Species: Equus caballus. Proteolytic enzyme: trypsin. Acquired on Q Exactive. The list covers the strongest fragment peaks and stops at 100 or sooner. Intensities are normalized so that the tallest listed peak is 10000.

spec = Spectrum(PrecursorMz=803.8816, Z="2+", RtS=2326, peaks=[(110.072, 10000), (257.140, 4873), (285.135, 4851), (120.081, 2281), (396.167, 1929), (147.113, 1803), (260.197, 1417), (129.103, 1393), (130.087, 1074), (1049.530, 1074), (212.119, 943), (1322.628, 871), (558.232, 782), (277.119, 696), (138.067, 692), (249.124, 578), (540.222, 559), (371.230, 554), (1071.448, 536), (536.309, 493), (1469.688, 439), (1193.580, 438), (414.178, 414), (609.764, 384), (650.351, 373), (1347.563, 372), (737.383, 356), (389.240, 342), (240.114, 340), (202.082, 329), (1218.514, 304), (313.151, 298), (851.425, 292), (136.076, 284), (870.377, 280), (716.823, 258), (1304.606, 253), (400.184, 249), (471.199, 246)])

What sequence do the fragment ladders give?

The precursor ion (m/z 803.8816, charge 2+) has a neutral mass of 1605.749 Da.

y series, read from the C-terminus, starting from water plus a proton (19.018):
y1 147.113: +128.095 = K
y2 260.197: +113.084 = L/I
y3 389.240: +129.043 = E
y4 536.309: +147.069 = F
y5 650.351: +114.042 = N
y6 737.383: +87.032 = S
y7 851.425: +114.042 = N
y9 1049.530: +198.105 = a gap, perhaps P + T
y11 1193.580: +144.050 = a gap, perhaps G + S
y12 1322.628: +129.048 = E
y13 1469.688: +147.060 = F
Between the last y ion and the whole peptide (MH+): 137.07 = H

b series read N-terminus first; origin at a proton (1.007):
b2 285.135: +284.128 = a gap, perhaps F + H
b3 414.178: +129.043 = E
b4 471.199: +57.021 = G
b5 558.232: +87.033 = S
b? 870.377: +312.145 = an open gap
b? 1071.448: +201.071 = a gap, perhaps N + S
b? 1218.514: +147.066 = F
b? 1347.563: +129.049 = E
End of the b ladder to MH+ - H2O: 241.18 = a gap, perhaps K + L/I

The steps fix HFEGS[198.105]NSNFELK, where a mass stands for residues that they leave open. Any L could be I.

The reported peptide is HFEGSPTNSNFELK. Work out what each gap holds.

The gap of 198.105 is PT, calculated 198.100.
Total: 1605.742 Da calculated, 1605.749 Da from the precursor.

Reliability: almost certain
Assignments: y1+ (147.11); y2+ (260.20); y3+ (389.24); y4+ (536.31); y5+ (650.35); y6+ (737.38); y7+ (851.43); y9+ (1049.53); y11+ (1193.58); y12+ (1322.63); y13+ (1469.69); b2+ (285.14); b3+ (414.18); b4+ (471.20); b5+ (558.23); b8+ (870.38); b10+ (1071.45); b11+ (1218.51); b11++ (609.76); b12+ (1347.56); y1-H2O+ (129.10); y1-NH3+ (130.09); y3-H2O+ (371.23); y12-H2O+ (1304.61); b3-H2O+ (396.17); b5-H2O+ (540.22); a2+ (257.14); internal NS (202.08); internal FE-CO (249.12); internal FE (277.12); internal PTN (313.15); internal SPTN (400.18); Imm-H (110.07); Imm-F (120.08)